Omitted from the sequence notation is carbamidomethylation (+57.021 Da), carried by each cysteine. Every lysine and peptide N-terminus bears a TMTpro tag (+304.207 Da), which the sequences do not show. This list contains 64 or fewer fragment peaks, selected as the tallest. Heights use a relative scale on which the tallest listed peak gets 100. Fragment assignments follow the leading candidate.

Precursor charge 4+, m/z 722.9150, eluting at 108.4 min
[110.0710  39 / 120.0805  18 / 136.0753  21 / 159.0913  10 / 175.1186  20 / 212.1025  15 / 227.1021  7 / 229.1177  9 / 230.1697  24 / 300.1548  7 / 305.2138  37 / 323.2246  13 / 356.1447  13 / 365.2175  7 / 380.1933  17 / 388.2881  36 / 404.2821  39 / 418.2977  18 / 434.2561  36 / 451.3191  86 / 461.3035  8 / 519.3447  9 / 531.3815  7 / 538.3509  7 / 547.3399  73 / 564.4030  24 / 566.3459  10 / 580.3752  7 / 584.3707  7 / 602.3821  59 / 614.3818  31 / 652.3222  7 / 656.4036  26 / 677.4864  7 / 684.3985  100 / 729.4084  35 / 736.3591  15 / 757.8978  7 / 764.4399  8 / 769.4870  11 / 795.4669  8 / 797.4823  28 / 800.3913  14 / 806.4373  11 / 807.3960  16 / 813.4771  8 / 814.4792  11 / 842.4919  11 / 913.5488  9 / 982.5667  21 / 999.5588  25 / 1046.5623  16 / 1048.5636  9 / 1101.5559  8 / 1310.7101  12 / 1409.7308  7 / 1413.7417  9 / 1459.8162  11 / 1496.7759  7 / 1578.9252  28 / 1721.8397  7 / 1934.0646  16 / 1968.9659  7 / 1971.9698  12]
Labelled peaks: 451.3191 [y1 +K], 614.3818 [y2 +Y], 729.4084 [y3 +D], 842.4919 [y4 +I], 1310.7101 [y8], 434.2561 [b1 +E], 547.3399 [b2 +I], 684.3985 [b3 +H], 797.4823 [b4 +L], 999.5588 [b5 +W[Oxidation]], 1578.9252 [b7 +FK], 1934.0646 [b10 +PEE], 519.3447 [a2], 656.4036 [a3], 769.4870 [a4], 227.1021 [internal PE], 229.1177 [internal ID], 356.1447 [internal PEE], 580.3752 [internal FK], 110.0710 [H immonium], 120.0805 [F immonium], 136.0753 [Y immonium], 159.0913 [W immonium], 305.2138 [intact tag]
Likeliest peptide: EIHLW[Oxidation]FKPEELIDYK (70%); or something else (30%)
Precursor neutral mass: 2887.631 Da

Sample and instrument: This sample is of Mus musculus origin. Conditions of this sample: material: chondrocytes; extract: total protein (unenriched); fraction: 01. enzyme=trypsin. MS/MS acquired on Orbitrap Fusion Lumos.